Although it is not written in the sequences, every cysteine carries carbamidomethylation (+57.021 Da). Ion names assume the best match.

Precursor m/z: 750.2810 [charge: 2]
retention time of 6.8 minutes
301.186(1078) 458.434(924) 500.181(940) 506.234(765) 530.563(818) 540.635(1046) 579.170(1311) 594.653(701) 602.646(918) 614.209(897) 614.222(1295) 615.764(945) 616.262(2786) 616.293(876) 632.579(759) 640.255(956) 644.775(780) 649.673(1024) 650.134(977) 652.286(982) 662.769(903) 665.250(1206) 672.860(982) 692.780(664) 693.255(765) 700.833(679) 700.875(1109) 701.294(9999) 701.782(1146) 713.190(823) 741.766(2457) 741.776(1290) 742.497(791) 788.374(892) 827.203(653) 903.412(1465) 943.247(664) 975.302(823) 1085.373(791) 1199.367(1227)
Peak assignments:
| m/z | ion |
|---|---|
| 301.186 | y3 |
| 788.374 | y7 |
| 693.255 | y12++ |
| 827.203 | b7 |
| 1199.367 | b10 |
| 614.209 | b6-H3PO4 |
| 701.294 | p-H3PO4++ |
| 741.766 | p-NH3++ |
Interpretation: NGS[Phospho]EEDDDEKPGK
Match probability: 0.99
PTMs: phosphorylation on S3 | Backbone bonds with an ion: 4 of 12 | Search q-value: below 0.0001 | Protein's organism: Homo sapiens | Measured neutral mass: 1498.547 Da | Order not fixed by the main ion series: G2-D6, D8-K10, P11-K13

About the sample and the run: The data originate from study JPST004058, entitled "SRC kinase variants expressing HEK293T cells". Organism: Homo sapiens. Recorded for this sample: strain: HEK293T; material: cell lysate; extract: TiO2 phosphopeptide enrichment; genotype: GFP only (control). The proteins had been digested by trypsin.